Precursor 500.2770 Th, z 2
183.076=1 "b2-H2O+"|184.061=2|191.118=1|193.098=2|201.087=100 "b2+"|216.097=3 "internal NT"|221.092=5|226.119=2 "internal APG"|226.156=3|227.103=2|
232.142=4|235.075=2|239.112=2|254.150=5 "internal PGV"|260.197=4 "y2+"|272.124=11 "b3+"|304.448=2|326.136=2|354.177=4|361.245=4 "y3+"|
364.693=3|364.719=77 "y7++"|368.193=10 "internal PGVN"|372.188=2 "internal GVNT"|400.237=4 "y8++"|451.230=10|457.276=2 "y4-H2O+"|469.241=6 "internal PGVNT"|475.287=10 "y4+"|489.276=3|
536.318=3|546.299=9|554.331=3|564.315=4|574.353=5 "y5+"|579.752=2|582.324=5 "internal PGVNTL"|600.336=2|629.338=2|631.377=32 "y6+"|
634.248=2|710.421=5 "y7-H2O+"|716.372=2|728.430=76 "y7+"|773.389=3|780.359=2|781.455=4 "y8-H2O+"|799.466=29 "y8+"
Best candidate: AEAPGVNTLK
Estimated probability: 0.99
PTMs: none
Theoretical neutral mass: 998.5397 Da
Bonds covered: 7 of 9
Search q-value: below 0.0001
Protein: Hydrogenase/sulfur reductase, gamma subunit (hydG-2, Q8KD07)
Species: Chlorobaculum tepidum
Measured neutral mass: 998.539 Da
Residues whose order the peaks leave open: A1-E2, L9-K10

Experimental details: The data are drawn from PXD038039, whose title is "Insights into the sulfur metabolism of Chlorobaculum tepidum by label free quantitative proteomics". The sample material stems from Chlorobaculum tepidum TLS. Digested with trypsin. The technique used to fragment the peptides was HCD.